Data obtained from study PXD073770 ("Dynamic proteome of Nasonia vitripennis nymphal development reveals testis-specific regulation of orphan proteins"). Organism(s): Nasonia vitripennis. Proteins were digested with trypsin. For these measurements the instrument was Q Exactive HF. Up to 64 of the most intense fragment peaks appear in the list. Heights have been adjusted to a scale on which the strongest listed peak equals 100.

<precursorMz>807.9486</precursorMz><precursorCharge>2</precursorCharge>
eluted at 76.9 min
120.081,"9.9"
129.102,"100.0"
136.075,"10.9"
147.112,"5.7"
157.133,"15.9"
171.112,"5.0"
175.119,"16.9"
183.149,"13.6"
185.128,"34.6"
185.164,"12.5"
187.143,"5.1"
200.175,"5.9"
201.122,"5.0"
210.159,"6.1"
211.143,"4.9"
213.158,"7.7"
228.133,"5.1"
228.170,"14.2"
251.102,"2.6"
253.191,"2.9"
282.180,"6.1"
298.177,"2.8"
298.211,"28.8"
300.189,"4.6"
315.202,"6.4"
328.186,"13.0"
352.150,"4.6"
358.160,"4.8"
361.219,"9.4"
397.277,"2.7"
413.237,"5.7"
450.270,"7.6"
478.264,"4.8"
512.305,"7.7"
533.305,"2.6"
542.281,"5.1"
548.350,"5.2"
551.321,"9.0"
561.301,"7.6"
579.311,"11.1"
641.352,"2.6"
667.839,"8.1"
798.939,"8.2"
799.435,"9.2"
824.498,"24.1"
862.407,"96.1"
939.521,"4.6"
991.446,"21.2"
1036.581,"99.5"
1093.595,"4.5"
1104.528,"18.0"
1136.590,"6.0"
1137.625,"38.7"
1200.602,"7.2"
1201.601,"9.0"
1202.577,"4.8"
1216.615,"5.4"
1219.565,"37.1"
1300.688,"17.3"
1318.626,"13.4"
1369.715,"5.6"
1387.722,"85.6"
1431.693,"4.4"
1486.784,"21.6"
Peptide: KVSYTPDYIFLLR (confidence 99%)
Mods: none; Elemental formula: C78H119N17O20; Error: +0.6 ppm; Explained intensity: 44%; Bonds covered: 9 of 12; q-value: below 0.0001; From protein: Clathrin heavy chain (100114717, A0A7M7LK07); Protein positions: 507-519; Organism: Nasonia vitripennis; Residues whose order the peaks leave open: Y8-I9, F10-L12
Labelled peaks: Imm-F at 120.08; Imm-Y at 136.08; y1 at 175.12; a2 at 200.18; b2-H2O at 210.16; b2-NH3 at 211.14; b2 at 228.17; internal SY at 251.10; b3-NH3 at 298.18; b3 at 315.20; internal SYT at 352.15; a4 at 450.27; b4 at 478.26; y4 at 548.35; b5-H2O at 561.30; b5 at 579.31; prec-H2O++ at 798.94; prec-NH3++ at 799.44; y6 at 824.50; y7 at 939.52; y8 at 1036.58; y9 at 1137.63; y10 at 1300.69; y11-H2O at 1369.72; y11 at 1387.72; y12 at 1486.78
Another precursor seems to contribute: AILVDLEPGTMDSVR (2+), giving b2 at 185.13; b3 at 298.21; y3 at 361.22; b4 at 397.28; b5 at 512.31; y8 at 862.41; y9 at 991.45; y10 at 1104.53; y11 at 1219.57; y12 at 1318.63